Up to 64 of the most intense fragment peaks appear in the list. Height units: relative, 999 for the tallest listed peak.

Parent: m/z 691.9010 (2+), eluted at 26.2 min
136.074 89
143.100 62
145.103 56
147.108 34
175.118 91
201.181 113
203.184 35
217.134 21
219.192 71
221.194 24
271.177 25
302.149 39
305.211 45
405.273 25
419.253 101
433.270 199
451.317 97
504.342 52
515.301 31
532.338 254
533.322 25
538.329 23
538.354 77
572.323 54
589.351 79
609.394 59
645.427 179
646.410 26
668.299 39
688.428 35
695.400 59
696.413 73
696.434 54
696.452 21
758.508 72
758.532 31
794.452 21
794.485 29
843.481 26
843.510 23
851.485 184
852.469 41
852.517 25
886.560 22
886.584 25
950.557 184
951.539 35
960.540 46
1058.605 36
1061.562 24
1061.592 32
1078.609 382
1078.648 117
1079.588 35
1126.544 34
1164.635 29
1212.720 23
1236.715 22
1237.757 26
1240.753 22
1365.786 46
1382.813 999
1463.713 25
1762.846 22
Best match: [iTRAQ8plex]-QVYVGPFLR
Match probability: 99%
PTMs: an iTRAQ 8-plex tag on the N-terminus | Elemental formula: C59[13C]7H103N16[15N]O15 | Calculated monoisotopic mass: 1381.8025 Da | Precursor mass error: -10.9 ppm | Bonds covered: 6 of 8 | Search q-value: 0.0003 | Protein: Polyadenylate-binding protein (Ahy_B10g103251, A0A444X3D0) | Neutral mass: 1381.787 Da
Identified fragments: immonium Y = 136.07 | y1 = 175.12 | y2-NH3 = 271.18 | GPF internal = 302.15 | cleaved tag = 305.21 | a1 = 405.27 | b1 = 433.27 | a2 = 504.34 | y4-NH3 = 515.30 | b2 = 532.34 | y5-NH3 = 572.32 | y5 = 589.35 | y6 = 688.43 | b3 = 695.40 | b4 = 794.49 | b5 = 851.49 | y8 = 950.56 | parent = 1382.81
Looks chimeric with: [iTRAQ8plex]-NLILQGDATFSASK[iTRAQ8plex], charge 3, m/z 691.72; its peaks: y1 = 451.32 | b3 = 645.43 | y4 = 696.41 | b4 = 758.51 | y5 = 843.48 | b5 = 886.56 | b7 = 1058.61

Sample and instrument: Origin (species): Arachis hypogaea. Sample conditions: run type: fraction series; material: shell; extract: high-pH reversed-phase peptide fraction; itraq channels: mixed treatment conditions. Protease: trypsin. The mass spectrometer was TripleTOF 5600.